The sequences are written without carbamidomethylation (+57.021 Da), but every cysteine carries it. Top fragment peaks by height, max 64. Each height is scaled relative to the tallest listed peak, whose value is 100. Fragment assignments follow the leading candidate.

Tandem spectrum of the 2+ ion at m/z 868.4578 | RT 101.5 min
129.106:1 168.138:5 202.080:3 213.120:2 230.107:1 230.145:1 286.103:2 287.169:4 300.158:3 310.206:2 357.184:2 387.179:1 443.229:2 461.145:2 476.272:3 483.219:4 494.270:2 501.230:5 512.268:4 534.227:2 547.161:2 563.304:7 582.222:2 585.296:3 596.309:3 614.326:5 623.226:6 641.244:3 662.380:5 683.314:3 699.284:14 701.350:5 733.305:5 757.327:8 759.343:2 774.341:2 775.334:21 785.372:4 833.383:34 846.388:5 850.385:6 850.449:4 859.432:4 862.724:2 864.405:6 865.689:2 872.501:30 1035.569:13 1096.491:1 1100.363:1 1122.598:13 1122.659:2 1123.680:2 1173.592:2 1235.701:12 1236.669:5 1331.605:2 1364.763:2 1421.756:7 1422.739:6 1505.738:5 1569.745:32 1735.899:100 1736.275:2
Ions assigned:
476.272,y4
563.304,y5 +S
662.380,y6 +V
872.501,y8 +PI
1035.569,y9 +Y
1122.598,y10 +S
1235.701,y11 +L
1421.756,y13 +GE
202.080,b3 +SGG
501.230,b6 +LGE
614.326,b7 +L
701.350,b8 +S
864.405,b9 +Y
1173.592,b12 +PIV
483.219,b6-H2O
596.309,b7-H2O
846.388,b9-H2O
300.158,internal LGE
512.268,internal PIVSD
Peptide matches:
1. SGGLGELSYPIVSDITK 0.99
Modifications: none
Calculated mass: 1734.9040 Da
Error: -1.7 ppm
Backbone bonds with an ion: 9 of 16
Precursor neutral mass: 1734.901 Da
Order not fixed by the main ion series: S1-G3, G5-E6, P10-I11, D14-K17

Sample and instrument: Sample conditions: organism: Physcomitrella patens. Protease used: trypsin. Instrument: TripleTOF 5600.